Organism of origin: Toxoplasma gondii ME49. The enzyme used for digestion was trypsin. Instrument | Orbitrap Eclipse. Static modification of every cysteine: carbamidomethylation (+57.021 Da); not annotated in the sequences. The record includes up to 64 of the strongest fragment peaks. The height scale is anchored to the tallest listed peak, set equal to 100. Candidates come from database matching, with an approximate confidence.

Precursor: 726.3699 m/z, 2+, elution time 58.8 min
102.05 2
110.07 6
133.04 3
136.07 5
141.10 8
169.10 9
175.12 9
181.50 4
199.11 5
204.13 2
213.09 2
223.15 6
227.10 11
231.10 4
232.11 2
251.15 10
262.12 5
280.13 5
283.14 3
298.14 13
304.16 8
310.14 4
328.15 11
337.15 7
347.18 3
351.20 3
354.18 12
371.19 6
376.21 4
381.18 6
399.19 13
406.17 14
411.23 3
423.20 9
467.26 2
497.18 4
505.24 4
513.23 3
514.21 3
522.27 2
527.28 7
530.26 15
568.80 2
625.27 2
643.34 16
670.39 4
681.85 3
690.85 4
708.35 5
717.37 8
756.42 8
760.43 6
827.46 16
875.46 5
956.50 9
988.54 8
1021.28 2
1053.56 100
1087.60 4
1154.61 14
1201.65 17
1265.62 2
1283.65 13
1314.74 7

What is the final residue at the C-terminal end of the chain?
Arginine (R).

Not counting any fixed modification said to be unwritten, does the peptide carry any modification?
Nope.

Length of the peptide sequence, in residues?
Residue count: 13.

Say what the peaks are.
{"y1 +R": 175.12, "y2 +E": 304.16, "y4 +PE": 530.26, "y5 +L": 643.34, "y6 +I": 756.42, "y7 +A": 827.46, "y8 +E": 956.50, "y9 +P": 1053.56, "y9²⁺": 527.28, "y10 +T": 1154.61, "y11 +E": 1283.65, "y12²⁺ +P": 690.85, "b2 +AP": 169.10, "b3 +E": 298.14, "b4 +T": 399.19, "y4-NH3": 513.23, "y10-H2O²⁺": 568.80, "y12-H2O²⁺": 681.85, "b3-H2O": 280.13, "b4-H2O": 381.18, "a2": 141.10, "a4": 371.19, "precursor-H2O²⁺": 717.37, "internal-TP": 199.11, "internal-ET-H2O": 213.09, "internal-PE": 227.10, "internal-ET": 231.10, "internal-PET-H2O": 310.14, "internal-PET": 328.15, "internal-PEAI": 411.23, "imm E": 102.05}

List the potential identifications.
  APETPEAILPEER (confidence 99%)
Further peaks fit a co-eluting peptide: HLNVLDTAIQTAR [z=2] - b2 251.15, y7 760.43, y8 875.46, y9 988.54, y11 1201.65, y12 1314.74